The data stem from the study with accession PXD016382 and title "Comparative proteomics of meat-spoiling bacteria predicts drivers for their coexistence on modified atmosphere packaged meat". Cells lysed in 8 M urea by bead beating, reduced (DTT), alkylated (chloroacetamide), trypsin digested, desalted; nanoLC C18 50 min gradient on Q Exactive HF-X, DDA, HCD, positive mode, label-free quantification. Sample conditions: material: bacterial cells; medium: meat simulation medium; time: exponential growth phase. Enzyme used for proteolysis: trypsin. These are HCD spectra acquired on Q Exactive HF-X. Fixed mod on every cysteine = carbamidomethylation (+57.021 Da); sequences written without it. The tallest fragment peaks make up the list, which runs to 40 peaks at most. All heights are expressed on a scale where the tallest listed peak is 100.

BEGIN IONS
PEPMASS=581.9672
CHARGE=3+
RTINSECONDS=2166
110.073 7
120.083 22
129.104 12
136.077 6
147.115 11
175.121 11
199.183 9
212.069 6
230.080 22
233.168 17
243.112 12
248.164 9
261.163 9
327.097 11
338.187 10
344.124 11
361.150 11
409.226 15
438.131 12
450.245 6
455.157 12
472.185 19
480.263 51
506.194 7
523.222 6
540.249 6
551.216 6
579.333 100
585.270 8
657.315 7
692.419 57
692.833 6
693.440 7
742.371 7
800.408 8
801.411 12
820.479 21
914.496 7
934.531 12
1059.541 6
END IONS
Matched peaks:
y1 +K	147.12
y10^2	657.32
y11^2 +A	692.83
y12^2 +V	742.37
b2 +FL	261.16
y1-H2O	129.10
a2	233.17
imm H	110.07
imm F	120.08
Putative IDs:
#1 FLVAHECTIHQNFK: probable
Molecular formula: C79H118N22O21S
Calculated monoisotopic mass: 1742.8563 Da
Intensity explained: 16%
Backbone bonds with an ion: 4 of 13
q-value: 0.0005
Neutral mass: 1742.880 Da
Further peaks fit a co-eluting peptide: DNNQIVAAYR, charge 2, m/z 582.30; its peaks: y1 175.12, b2 230.08, y2 338.19, b3 344.12, y3 409.23, b4 472.19, y4 480.26, y5 579.33, b5 585.27, y6 692.42, y7 820.48